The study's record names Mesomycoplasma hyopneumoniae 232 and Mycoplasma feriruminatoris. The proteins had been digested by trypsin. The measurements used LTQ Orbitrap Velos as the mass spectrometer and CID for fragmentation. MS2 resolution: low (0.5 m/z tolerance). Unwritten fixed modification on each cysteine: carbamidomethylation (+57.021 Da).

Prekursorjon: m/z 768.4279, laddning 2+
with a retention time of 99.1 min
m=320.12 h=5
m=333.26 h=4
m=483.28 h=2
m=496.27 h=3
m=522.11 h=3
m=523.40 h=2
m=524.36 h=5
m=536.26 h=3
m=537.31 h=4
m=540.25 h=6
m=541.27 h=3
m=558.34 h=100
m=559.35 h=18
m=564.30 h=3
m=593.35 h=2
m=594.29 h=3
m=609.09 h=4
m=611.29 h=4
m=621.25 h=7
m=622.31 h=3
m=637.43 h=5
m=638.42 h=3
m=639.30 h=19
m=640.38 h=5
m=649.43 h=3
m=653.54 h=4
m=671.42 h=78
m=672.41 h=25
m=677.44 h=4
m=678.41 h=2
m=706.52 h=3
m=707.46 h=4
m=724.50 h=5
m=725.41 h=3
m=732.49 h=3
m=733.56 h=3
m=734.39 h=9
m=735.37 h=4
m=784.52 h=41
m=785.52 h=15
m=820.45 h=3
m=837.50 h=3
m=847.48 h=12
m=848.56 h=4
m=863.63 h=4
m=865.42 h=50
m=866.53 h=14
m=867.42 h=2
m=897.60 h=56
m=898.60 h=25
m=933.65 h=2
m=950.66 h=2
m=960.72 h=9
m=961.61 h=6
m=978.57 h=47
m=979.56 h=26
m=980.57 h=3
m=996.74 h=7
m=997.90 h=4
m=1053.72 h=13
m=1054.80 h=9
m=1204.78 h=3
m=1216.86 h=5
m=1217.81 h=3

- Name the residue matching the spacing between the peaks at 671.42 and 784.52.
  Here the gap is 113.10, a match for leucine or isoleucine (L/I) with its residue mass of 113.08.

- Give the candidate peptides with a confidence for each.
  DGFYGVLLLPQSVK (99%)

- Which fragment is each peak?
  558.34	y5
671.42	y6
897.60	y8
865.42	b8
978.57	b9
784.52	y7
979.56	b9 M+1
898.60	y8 M+1
672.41	y6 M+1
639.30	b6
559.35	y5 M+1
785.52	y7 M+1
866.53	b8 M+1
1053.72	y10
847.48	b8-H2O
734.39	b7-H2O
1054.80	y10 M+1
621.25	b6-H2O
996.74	y9
540.25	b5
320.12	b3
1216.86	y11
640.38	b6 M+1
611.29	a6
848.56	b8-H2O M+1
333.26	y3
997.90	y9 M+1
735.37	b7-H2O M+1
837.50	a8
1217.81	y11 M+1
483.28	b4

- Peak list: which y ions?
  y3, y5, y6, y7, y8, y9, y10 and y11.

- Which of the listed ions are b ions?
  b3, b4, b5, b6, b8 and b9.

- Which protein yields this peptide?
  Protein p97 cilium adhesin (P97, Q601L9, Mesomycoplasma hyopneumoniae), residues 689 to 702.